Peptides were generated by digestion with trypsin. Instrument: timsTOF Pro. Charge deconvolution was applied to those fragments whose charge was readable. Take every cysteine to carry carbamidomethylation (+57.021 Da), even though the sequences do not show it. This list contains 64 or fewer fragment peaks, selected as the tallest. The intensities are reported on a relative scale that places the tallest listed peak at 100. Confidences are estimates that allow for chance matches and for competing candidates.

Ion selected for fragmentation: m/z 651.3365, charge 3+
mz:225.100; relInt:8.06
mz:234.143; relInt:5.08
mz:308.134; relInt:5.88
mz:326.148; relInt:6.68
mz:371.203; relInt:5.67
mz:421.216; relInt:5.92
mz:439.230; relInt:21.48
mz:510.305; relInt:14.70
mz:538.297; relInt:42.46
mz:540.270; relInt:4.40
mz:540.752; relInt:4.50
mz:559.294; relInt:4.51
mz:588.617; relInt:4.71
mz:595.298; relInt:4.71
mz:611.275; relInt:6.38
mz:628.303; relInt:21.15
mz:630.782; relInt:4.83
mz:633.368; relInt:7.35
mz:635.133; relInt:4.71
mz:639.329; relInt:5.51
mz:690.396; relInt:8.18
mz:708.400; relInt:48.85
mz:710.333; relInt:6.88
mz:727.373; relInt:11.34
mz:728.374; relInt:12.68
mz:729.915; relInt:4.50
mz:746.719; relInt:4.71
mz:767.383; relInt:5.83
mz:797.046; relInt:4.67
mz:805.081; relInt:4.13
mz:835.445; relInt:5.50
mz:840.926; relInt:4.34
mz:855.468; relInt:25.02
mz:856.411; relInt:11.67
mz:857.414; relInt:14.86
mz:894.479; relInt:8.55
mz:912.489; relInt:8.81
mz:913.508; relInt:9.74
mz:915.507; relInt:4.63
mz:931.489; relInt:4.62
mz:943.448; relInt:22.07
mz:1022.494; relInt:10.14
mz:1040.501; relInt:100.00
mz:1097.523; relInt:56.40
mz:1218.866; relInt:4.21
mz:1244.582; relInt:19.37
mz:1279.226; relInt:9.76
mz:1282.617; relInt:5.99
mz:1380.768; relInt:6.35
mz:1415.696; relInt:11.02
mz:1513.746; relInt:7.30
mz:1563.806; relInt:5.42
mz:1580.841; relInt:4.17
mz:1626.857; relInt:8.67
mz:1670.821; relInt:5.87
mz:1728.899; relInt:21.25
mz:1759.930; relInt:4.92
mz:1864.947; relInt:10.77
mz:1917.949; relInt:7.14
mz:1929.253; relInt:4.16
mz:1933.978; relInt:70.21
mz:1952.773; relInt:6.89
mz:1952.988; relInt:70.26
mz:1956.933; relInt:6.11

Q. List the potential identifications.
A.
1. SHTIVIGFGPSEVQEHSK, 99%

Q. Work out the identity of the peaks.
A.
ion	m/z
b2	225.100
y2	234.143
b3-H2O	308.134
b3	326.148
y3	371.203
b4-H2O	421.216
b4	439.230
a5	510.305
b5	538.297
y10-NH3²⁺	540.752
y5-NH3	611.275
y5	628.303
b6-H2O	633.368
b7-H2O	690.396
b7	708.400
y6-NH3	710.333
y6	727.373
b8	855.468
y7	856.411
b9-H2O	894.479
b9	912.489
y8	943.448
y9-H2O	1022.494
y9	1040.501
y10	1097.523
y11	1244.582
y14	1513.746
y15	1626.857
y17	1864.947